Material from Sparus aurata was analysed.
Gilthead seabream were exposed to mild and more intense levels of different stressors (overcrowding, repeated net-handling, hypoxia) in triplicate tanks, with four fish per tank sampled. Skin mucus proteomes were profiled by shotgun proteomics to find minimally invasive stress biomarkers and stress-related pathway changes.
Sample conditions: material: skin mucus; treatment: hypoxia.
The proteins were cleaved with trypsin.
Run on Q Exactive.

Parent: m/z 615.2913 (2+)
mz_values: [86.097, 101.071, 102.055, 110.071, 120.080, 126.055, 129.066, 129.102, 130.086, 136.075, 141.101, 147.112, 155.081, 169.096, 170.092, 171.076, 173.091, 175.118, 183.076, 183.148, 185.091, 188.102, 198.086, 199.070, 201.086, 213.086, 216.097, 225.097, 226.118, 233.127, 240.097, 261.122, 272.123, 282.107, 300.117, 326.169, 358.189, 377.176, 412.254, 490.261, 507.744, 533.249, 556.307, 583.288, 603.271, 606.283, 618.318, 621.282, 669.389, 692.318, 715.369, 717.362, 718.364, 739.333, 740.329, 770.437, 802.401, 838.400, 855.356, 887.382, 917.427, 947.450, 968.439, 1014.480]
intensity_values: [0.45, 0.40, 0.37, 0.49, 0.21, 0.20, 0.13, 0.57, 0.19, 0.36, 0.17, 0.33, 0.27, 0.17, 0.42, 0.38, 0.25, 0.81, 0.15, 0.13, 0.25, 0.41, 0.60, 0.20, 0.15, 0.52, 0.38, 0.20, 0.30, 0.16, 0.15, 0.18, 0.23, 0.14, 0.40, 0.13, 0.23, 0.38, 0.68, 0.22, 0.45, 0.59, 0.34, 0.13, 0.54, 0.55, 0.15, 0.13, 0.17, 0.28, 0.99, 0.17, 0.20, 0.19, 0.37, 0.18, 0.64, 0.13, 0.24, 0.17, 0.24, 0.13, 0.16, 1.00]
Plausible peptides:
* QSPDSPQLSDR: 99%
Chemical formula: C49H80N16O21; Share of listed intensity explained: 47%; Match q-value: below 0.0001; Protein: Rho GTPase activating protein 27, like (arhgap27l, A0A671WHQ9); Protein positions: 626-636; Taxon: Sparus aurata; Precursor neutral mass: 1228.568 Da; Order not fixed by the main ion series: Q1-S2, S9-D10
Marked peaks: y1 +R (175.12), y3 +SD (377.18), y4 +L (490.26), y5 +Q (618.32), y6 +P (715.37), y6^2 (358.19), y7 +S (802.40), y8 +D (917.43), y9 +P (1014.48), y9^2 (507.74), b2 +QS (216.10), b2-H2O (198.09), b2-NH3 (199.07), a1 (101.07), a2 (188.10), prec-H2O^2 (606.28), int. SP (185.09), int. PD (213.09), int. PQ (226.12), int. SPD-H2O (282.11), int. SPD (300.12), imm. L/I (86.10)